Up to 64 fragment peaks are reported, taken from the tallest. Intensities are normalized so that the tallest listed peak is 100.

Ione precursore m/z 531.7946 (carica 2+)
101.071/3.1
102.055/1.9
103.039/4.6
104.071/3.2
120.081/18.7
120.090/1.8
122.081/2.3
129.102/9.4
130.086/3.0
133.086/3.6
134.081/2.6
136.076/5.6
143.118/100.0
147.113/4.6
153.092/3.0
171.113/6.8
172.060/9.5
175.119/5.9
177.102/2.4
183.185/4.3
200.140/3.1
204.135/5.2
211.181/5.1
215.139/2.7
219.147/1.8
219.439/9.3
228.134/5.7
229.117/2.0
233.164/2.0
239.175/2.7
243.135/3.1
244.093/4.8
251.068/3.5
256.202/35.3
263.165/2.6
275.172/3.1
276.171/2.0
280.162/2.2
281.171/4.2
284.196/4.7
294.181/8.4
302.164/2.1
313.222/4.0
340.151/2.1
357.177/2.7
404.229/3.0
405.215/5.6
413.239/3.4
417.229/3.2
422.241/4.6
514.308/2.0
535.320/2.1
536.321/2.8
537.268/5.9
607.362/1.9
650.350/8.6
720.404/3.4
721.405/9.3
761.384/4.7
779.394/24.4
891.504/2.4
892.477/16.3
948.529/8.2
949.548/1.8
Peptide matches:
* (cam)-ILELDQFK [90%]
Matched intensity: 67%; Backbone bonds with an ion: 7 of 7; Protein match: X-ray repair cross-complementing protein 6 (XRCC6, P12956); Protein positions: 116-123; Protein's organism: Homo sapiens; Residues whose order the peaks leave open: none
Ion assignments: y1+ 147.113, y2+ 294.181, y3+ 422.241, y4+ 537.268, y5+ 650.350, y6+ 779.394, y7+ 892.477, b1+ 171.113, b2+ 284.196, b3+ 413.239, y1-H2O+ 129.102, y1-NH3+ 130.086, y2-H2O+ 276.171, y3-H2O+ 404.229, y3-NH3+ 405.215, y6-H2O+ 761.384, a1+ 143.118, a2+ 256.202, int LE-CO 215.139, int LD 229.117, int LE 243.135, int DQ 244.093, int LDQ 357.177, imm. Q 101.071, imm. E 102.055, imm. F 120.081

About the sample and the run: In terms of species, the sample is from Homo sapiens. UV crosslinking, oligo-dT capture, RNase A elution, acetone precipitation, urea denaturation, reduction/alkylation, Lys-C/trypsin digestion, C18 StageTip; EASY-nLC 1000, 50 cm C18 column, 100-min gradient, Q Exactive HF-X, DDA top 12 HCD, positive mode. Experimental condition: material: CD4+ T helper cells (TH0 culture); treatment: UV crosslinking; extract: oligo-dT RNA interactome capture eluate, RNase treated. Peptides were produced with trypsin as the protease. Fragmentation | HCD.